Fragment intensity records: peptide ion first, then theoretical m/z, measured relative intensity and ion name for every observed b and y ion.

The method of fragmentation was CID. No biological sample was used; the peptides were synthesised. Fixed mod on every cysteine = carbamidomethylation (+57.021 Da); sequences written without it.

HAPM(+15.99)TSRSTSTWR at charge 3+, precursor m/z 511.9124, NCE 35
175.1190 = 1 (y1+)
181.1028 = 5 (y2++)
209.1033 = 18 (b2+)
227.0994 = 1 (b4++)
231.6266 = 1 (y3++)
275.1426 = 1 (y4++)
277.6232 = 1 (b5++)
306.1561 = 1 (b3+)
321.1392 = 1 (b6++)
325.6665 = 1 (y5++)
361.1983 = 1 (y2+)
369.1825 = 1 (y6++)
399.1898 = 1 (b7++)
442.7058 = 2 (b8++)
447.2330 = 1 (y7++)
453.1915 = 1 (b4+)
490.7491 = 59 (y8++)
493.2296 = 2 (b9++)
536.7457 = 1 (b10++)
541.2729 = 1 (y9++)
549.2780 = 1 (y4+)
554.2391 = 1 (b5+)
587.2695 = 1 (b11++)
614.7906 = 1 (y10++)
641.2712 = 1 (b6+)
650.3256 = 1 (y5+)
663.3170 = 100 (y11++)
680.3091 = 1 (b12++)
698.8355 = 21 (y12++)
737.3577 = 1 (y6+)
797.3723 = 1 (b7+)
884.4043 = 1 (b8+)
893.4588 = 1 (y7+)
1072.4840 = 1 (b10+)
1173.5317 = 1 (b11+)

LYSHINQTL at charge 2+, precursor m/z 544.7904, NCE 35
233.1496 = 22 (y2+)
251.1264 = 1 (b4++)
277.1547 = 10 (b2+)
307.6685 = 1 (b5++)
361.2082 = 4 (y3+)
363.2007 = 1 (y6++)
364.6899 = 3 (b6++)
406.7167 = 2 (y7++)
475.2511 = 9 (y4+)
479.2431 = 100 (b8++)
488.2484 = 4 (y8++)
501.2456 = 7 (b4+)
588.3351 = 3 (y5+)
614.3297 = 20 (b5+)
725.3940 = 2 (y6+)
728.3726 = 17 (b6+)
812.4261 = 20 (y7+)
856.4312 = 49 (b7+)
957.4789 = 18 (b8+)
975.4894 = 3 (y8+)

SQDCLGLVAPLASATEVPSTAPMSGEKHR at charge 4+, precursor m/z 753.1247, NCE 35
216.0979 = 1 (b2+)
282.1413 = 3 (y7+++)
285.1613 = 1 (y4++)
312.1779 = 1 (y2+)
314.4922 = 1 (y8+++)
331.1248 = 1 (b3+)
338.1713 = 1 (y9+++)
357.1881 = 1 (y6++)
371.8538 = 1 (y10+++)
400.8645 = 1 (y11+++)
433.2154 = 2 (y12+++)
440.2728 = 3 (y3+)
466.2383 = 1 (y13+++)
471.2347 = 1 (y8++)
491.1555 = 2 (b4+)
506.7533 = 2 (y9++)
509.2524 = 1 (y14+++)
542.9350 = 2 (y15+++)
557.2771 = 1 (y10++)
566.6140 = 1 (y16+++)
569.3154 = 1 (y4+)
595.6247 = 2 (y17+++)
600.7932 = 3 (y11++)
604.2396 = 9 (b5+)
619.3038 = 2 (y18+++)
626.3369 = 2 (y5+)
649.3195 = 73 (y12++)
656.9984 = 8 (y19+++)
661.2610 = 4 (b6+)
698.8537 = 45 (y13++)
713.3689 = 54 (y6+)
746.0512 = 1 (y22+++)
763.3750 = 26 (y14++)
774.3451 = 20 (b7+)
783.7459 = 2 (y23+++)
813.8989 = 100 (y15++)
840.4478 = 14 (y25+++)
844.4094 = 1 (y7+)
849.4174 = 26 (y16++)
873.4135 = 51 (b8+)
892.9334 = 48 (y17++)
893.7913 = 14 (y26+++)
928.4520 = 20 (y18++)
941.4622 = 5 (y8+)
944.4506 = 34 (b9+)
945.7932 = 14 (b28+++)
974.8198 = 1 (y28+++)
984.9940 = 3 (y19++)
1012.4993 = 1 (y9+)
1033.5204 = 53 (y20++)
1041.5034 = 2 (b10+)
1069.0389 = 6 (y21++)
1113.5470 = 1 (y10+)
1118.5731 = 1 (y22++)
1154.5874 = 3 (b11+)
1200.5790 = 1 (y11+)
1203.6260 = 1 (y24++)
1225.6245 = 2 (b12+)
1260.1680 = 1 (y25++)
1297.6317 = 1 (y12+)
1312.6566 = 1 (b13+)
1340.1832 = 1 (y26++)
1383.6937 = 1 (b14+)
1396.7002 = 1 (y13+)
1484.7413 = 1 (b15+)
1525.7428 = 1 (y14+)
1613.7839 = 1 (b16+)
1712.8524 = 1 (b17+)

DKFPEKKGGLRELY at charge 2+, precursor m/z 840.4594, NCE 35
244.1292 = 1 (b2+)
295.1652 = 1 (y2+)
391.1976 = 9 (b3+)
404.2216 = 1 (y7++)
424.2078 = 1 (y3+)
437.2451 = 1 (b7++)
468.2691 = 1 (y8++)
488.2504 = 1 (b4+)
494.2665 = 1 (b9++)
532.3166 = 6 (y9++)
580.3090 = 3 (y4+)
596.8379 = 1 (y10++)
617.2930 = 3 (b5+)
628.8591 = 7 (b11++)
645.3643 = 42 (y11++)
693.3804 = 7 (b12++)
693.3930 = 7 (y5+)
718.8984 = 48 (y12++)
745.3879 = 4 (b6+)
749.9225 = 26 (b13++)
750.4145 = 26 (y6+)
782.9459 = 100 (y13++)
807.4359 = 37 (y7+)
873.4828 = 6 (b7+)
930.5043 = 1 (b8+)
935.5309 = 25 (y8+)
987.5258 = 1 (b9+)
1063.6259 = 15 (y9+)
1100.6099 = 1 (b10+)
1192.6685 = 3 (y10+)
1256.7109 = 1 (b11+)
1289.7212 = 52 (y11+)
1385.7535 = 1 (b12+)
1436.7897 = 4 (y12+)

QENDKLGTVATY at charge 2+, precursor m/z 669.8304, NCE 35
258.1085 = 15 (b2+)
283.1288 = 100 (y2+)
354.1660 = 66 (y3+)
372.1514 = 6 (b3+)
393.1931 = 1 (b7++)
453.2344 = 20 (y4+)
487.1783 = 13 (b4+)
493.2511 = 8 (b9++)
528.7697 = 44 (b10++)
541.2798 = 4 (y10++)
554.2820 = 11 (y5+)
605.8011 = 3 (y11++)
611.3035 = 38 (y6+)
615.2733 = 15 (b5+)
724.3876 = 43 (y7+)
728.3574 = 26 (b6+)
785.3788 = 11 (b7+)
852.4825 = 51 (y8+)
886.4265 = 25 (b8+)
967.5095 = 32 (y9+)
985.4949 = 95 (b9+)
1056.5320 = 71 (b10+)
1081.5524 = 45 (y10+)
1157.5797 = 3 (b11+)
1210.5950 = 2 (y11+)

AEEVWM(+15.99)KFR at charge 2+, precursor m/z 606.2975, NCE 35
175.1190 = 2 (y1+)
201.0870 = 18 (b2+)
322.1874 = 19 (y2+)
330.1296 = 23 (b3+)
392.2021 = 6 (y5++)
429.1980 = 11 (b4+)
441.7364 = 24 (y6++)
445.7075 = 1 (b7++)
450.2823 = 13 (y3+)
506.2577 = 100 (y7++)
519.2417 = 1 (b8++)
570.7789 = 12 (y8++)
597.3177 = 76 (y4+)
615.2773 = 6 (b5+)
762.3127 = 6 (b6+)
783.3970 = 66 (y5+)
882.4655 = 25 (y6+)
890.4077 = 3 (b7+)
1011.5081 = 16 (y7+)
1037.4761 = 8 (b8+)
1140.5507 = 1 (y8+)

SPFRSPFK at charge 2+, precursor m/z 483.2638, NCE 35
147.1128 = 11 (y1+)
185.0921 = 6 (b2+)
244.6344 = 1 (b4++)
288.1505 = 2 (b5++)
294.1812 = 6 (y2+)
332.1605 = 4 (b3+)
336.6768 = 7 (b6++)
391.2214 = 28 (y6++)
391.2340 = 28 (y3+)
410.2110 = 8 (b7++)
439.7478 = 53 (y7++)
478.2660 = 4 (y4+)
488.2616 = 6 (b4+)
575.2936 = 15 (b5+)
634.3671 = 12 (y5+)
672.3464 = 3 (b6+)
781.4355 = 26 (y6+)
819.4148 = 100 (b7+)
878.4883 = 2 (y7+)

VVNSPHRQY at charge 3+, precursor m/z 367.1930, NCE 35
182.0812 = 1 (y1+)
199.1441 = 9 (b2+)
302.1535 = 1 (y4++)
310.1397 = 1 (y2+)
313.1870 = 1 (b3+)
317.6690 = 1 (b6++)
350.6799 = 4 (y5++)
394.1959 = 2 (y6++)
395.7196 = 1 (b7++)
400.2191 = 1 (b4+)
451.2174 = 100 (y7++)
459.7488 = 1 (b8++)
466.2408 = 1 (y3+)
500.7516 = 33 (y8++)
603.2997 = 1 (y4+)
700.3525 = 1 (y5+)
787.3846 = 1 (y6+)